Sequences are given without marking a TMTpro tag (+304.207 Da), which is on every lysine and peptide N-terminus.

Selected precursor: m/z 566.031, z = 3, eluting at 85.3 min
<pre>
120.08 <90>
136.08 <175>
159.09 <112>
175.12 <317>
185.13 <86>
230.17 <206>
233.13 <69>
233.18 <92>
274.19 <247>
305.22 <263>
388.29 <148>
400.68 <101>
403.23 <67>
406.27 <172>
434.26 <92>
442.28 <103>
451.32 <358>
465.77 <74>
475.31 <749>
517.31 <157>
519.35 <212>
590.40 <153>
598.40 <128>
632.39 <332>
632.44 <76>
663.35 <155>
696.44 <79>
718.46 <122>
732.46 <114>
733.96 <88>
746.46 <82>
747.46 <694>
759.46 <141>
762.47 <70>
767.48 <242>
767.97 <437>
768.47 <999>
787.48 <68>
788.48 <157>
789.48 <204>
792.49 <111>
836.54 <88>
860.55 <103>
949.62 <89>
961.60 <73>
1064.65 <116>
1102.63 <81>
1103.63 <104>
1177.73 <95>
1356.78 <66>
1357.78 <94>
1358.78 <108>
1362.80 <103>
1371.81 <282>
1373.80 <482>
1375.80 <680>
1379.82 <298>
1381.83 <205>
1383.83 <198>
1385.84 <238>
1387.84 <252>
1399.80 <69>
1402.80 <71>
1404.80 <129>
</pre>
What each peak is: 305.22 = whole tag | 406.27 = b1 | 451.32 = y1 | 475.31 = y5²⁺ | 519.35 = b2 | 590.40 = y2-NH3 | 632.44 = b3 | 718.46 = y3-NH3 | 747.46 = b4 | 836.54 = y4 | 860.55 = b5 | 949.62 = y5 | 961.60 = b6 | 1064.65 = y6 | 1177.73 = y7
Best match: TLLDLTQRK
Reliability: 0.99
Elemental formula: C63[13C]14H136N16[15N]4O21
Calculated monoisotopic mass: 1695.0540 Da
Explained intensity: 27%
Backbone bonds with an ion: 7 of 8
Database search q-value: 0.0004
Protein: Adhesion G protein-coupled receptor B3 (Adgrb3, Q80ZF8)
Residues: 601-609
Organism: Mus musculus
Precursor neutral mass: 1695.071 Da
Order not shown by the fragments: Q7-R8

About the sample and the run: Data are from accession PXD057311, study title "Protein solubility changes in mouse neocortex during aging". This sample is of Mus musculus origin. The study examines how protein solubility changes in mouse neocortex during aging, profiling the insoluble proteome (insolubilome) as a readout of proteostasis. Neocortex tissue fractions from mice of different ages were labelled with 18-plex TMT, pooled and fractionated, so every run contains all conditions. Sample conditions: run type: fraction series; material: neocortex; fraction: basic pH fraction 30. Proteolysis: trypsin. MS/MS on Orbitrap Exploris 480, fragmentation by HCD.